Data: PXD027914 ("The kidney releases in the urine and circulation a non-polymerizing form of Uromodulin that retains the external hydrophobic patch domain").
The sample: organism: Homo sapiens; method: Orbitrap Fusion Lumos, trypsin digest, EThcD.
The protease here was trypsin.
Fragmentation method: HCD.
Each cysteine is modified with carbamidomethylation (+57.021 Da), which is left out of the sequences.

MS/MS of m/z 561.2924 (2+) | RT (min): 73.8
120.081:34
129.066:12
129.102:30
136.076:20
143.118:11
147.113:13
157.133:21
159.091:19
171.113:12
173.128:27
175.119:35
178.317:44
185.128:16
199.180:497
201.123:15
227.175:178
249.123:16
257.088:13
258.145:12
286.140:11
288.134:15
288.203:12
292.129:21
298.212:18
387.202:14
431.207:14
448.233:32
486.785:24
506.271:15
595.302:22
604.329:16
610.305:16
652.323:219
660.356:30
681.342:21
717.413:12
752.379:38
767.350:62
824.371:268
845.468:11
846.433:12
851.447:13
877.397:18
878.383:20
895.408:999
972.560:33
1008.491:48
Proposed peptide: LIAGDGFCLR
Confidence: secure, 99%
Modifications: only the fixed ones | Theoretical neutral mass: 1120.5699 Da | Mass error: +0.3 ppm | Share of listed intensity explained: 83% | Bonds covered: 9 of 9 | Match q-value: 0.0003 | Precursor neutral mass: 1120.570 Da | Stretches of unproven order: none
Annotation: y8 = 895.408, a2 = 199.180, y7 = 824.371, y5 = 652.323, b2 = 227.175, y6 = 767.350, y9 = 1008.491, y1 = 175.119, imm(F) = 120.081, y3 = 448.233, y4 = 595.302, int. IA-CO = 157.133, y8-NH3 = 878.383, b3 = 298.212, y8-H2O = 877.397, int. IA = 185.128, y3-NH3 = 431.207, int. AG = 129.066, y2 = 288.203